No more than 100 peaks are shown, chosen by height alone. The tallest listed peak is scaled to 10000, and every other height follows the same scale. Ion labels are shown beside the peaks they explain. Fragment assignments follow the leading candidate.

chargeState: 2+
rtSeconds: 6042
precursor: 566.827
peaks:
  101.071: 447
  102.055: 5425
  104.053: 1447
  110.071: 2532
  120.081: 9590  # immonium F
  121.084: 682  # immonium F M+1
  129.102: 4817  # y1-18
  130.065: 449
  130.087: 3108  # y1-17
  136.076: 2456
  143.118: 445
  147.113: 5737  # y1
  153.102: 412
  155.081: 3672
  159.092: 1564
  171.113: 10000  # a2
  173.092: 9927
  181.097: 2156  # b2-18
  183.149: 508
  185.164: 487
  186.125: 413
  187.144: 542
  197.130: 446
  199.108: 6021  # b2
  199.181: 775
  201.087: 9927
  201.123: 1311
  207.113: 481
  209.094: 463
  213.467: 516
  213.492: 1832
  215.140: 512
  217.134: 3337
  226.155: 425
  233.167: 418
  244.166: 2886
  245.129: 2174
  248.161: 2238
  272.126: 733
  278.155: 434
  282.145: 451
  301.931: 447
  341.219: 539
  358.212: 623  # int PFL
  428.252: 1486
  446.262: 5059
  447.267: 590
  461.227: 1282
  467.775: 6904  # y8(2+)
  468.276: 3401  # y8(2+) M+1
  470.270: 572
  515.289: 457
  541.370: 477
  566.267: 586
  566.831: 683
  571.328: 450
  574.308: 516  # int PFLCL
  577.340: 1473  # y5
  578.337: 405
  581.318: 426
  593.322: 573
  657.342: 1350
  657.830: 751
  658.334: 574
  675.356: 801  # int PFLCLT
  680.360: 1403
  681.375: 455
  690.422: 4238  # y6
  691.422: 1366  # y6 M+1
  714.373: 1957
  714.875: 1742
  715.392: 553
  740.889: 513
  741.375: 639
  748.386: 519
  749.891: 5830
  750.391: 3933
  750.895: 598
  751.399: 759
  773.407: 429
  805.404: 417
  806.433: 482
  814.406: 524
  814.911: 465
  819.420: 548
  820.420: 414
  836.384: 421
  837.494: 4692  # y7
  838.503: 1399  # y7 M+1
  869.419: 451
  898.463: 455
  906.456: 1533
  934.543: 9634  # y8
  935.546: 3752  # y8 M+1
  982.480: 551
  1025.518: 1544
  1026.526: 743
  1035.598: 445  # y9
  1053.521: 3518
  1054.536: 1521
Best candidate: PTPFLCLTLK (0.99)
Monoisotopic mass: 1131.6362 Da
Share of listed intensity explained: 43%
Cleavages seen: 6 of 9
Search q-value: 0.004
From protein: Pre-mRNA-splicing factor 38A (Prpf38a, Q4FK66)
Residues: 67-76

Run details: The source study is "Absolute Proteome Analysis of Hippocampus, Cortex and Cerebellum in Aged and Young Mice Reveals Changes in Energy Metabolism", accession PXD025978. The sample comes from Mus musculus. Sample conditions: strain: C57BL/10J; extract: SDS lysate, MED FASP LysC and trypsin digest. The peptides come from proteins digested with trypsin. Mass spectrometer Q Exactive HF, fragmentation HCD.